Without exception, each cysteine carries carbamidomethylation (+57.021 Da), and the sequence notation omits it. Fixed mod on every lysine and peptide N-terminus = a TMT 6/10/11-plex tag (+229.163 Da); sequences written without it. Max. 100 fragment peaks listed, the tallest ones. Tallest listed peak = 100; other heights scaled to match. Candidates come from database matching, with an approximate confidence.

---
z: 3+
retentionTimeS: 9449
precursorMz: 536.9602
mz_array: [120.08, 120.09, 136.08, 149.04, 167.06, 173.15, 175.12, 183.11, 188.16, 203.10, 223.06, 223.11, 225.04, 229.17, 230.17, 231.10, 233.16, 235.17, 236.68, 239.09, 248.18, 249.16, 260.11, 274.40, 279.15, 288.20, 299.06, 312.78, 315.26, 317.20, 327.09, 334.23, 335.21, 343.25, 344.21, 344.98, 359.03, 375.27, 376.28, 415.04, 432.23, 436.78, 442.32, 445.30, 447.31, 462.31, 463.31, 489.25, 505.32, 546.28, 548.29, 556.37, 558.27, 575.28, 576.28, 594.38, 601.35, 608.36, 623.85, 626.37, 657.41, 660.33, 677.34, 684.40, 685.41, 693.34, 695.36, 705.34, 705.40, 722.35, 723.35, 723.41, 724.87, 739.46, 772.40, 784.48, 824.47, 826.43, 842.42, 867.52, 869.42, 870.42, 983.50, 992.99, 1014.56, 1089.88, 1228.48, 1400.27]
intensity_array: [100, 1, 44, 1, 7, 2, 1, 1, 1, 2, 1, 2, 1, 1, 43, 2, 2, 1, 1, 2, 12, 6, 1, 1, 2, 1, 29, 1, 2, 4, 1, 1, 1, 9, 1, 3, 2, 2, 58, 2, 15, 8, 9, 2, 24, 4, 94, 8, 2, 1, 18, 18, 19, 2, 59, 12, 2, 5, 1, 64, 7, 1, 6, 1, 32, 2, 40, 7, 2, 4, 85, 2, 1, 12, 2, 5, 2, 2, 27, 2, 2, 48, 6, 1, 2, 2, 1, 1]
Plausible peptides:
1) SDGSFFLYSK (prob. 99%)
Mods: only the fixed ones; Chemical formula: C70[13C]8H115N13[15N]2O21; Bonds covered: 9 of 9; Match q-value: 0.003; Measured neutral mass: 1607.859 Da; Cleavage: one end was not made by the enzyme; Order not shown by the fragments: none
Assignments: imm(F) 120.08, imm(Y) 136.08, tag ion 230.17, b(1) 317.20, y(1) 376.28, b(2) 432.23, y(2)-H2O 445.30, y(2) 463.31, b(3) 489.25, a(4) 548.29, b(4)-H2O 558.27, b(4) 576.28, y(3)-H2O 608.36, y(3) 626.37, a(5) 695.36, b(5)-H2O 705.34, b(5) 723.35, y(4) 739.46, a(6) 842.42, b(6) 870.42, b(7) 983.50

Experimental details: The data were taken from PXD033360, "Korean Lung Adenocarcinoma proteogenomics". The analysed material came from Homo sapiens. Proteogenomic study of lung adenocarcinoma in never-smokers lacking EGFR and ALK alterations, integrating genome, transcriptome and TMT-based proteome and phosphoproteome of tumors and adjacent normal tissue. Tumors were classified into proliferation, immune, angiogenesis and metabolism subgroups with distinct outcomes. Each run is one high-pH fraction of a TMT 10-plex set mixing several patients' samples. Sample conditions: material: lung tissue; clinical group: never-smoker lung adenocarcinoma without EGFR or ALK alteration; extract: tryptic peptides, high-pH reversed-phase fraction, global proteome; fraction: 12. Digested with trypsin. Instrument: Q Exactive (fragmentation by HCD).